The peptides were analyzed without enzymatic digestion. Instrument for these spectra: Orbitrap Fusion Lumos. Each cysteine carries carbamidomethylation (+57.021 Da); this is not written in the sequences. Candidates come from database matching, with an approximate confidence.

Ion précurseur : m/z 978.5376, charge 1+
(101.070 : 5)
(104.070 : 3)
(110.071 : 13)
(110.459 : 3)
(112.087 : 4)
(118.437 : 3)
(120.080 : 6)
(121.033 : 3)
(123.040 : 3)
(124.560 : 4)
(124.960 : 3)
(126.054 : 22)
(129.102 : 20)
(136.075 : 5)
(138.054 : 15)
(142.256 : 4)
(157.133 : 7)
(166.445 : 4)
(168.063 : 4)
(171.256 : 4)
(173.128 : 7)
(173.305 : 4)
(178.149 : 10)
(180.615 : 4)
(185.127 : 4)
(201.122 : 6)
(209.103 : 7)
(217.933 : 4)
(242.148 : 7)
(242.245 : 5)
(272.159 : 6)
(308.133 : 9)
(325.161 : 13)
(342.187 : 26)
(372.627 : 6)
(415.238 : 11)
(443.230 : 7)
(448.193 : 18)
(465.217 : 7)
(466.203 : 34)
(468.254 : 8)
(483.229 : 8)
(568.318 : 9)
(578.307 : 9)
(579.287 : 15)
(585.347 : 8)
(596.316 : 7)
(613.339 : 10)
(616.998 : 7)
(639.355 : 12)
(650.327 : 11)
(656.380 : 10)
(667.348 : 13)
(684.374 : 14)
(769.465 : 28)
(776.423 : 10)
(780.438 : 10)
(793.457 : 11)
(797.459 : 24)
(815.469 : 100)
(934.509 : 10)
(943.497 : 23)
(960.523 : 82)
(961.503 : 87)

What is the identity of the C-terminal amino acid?
It is tyrosine (Y).

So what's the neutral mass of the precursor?
Using (m/z − 1.00728) × 1, the mass is 977.530 Da.

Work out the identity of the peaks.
{"y7": 793.46, "b3": 342.19, "b4": 443.23, "b6": 613.34, "b7": 684.37, "b8": 797.46, "y7-17": 776.42, "b5-17": 483.23, "b6-17": 596.32, "b7-17": 667.35, "b8-17": 780.44, "a1": 101.07, "a4": 415.24, "a6": 585.35, "a7": 656.38, "a8": 769.47, "precursor-18": 960.52, "precursor-17": 961.50, "int GLA": 242.15, "int TGL": 272.16, "R-17 immonium": 112.09, "Y immonium": 136.08}

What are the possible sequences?
QGRTGLALY
Reliability: confident
Other candidates: none close

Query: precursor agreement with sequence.
The calculated value is m/z 978.5367, and the resulting error is +0.9 ppm.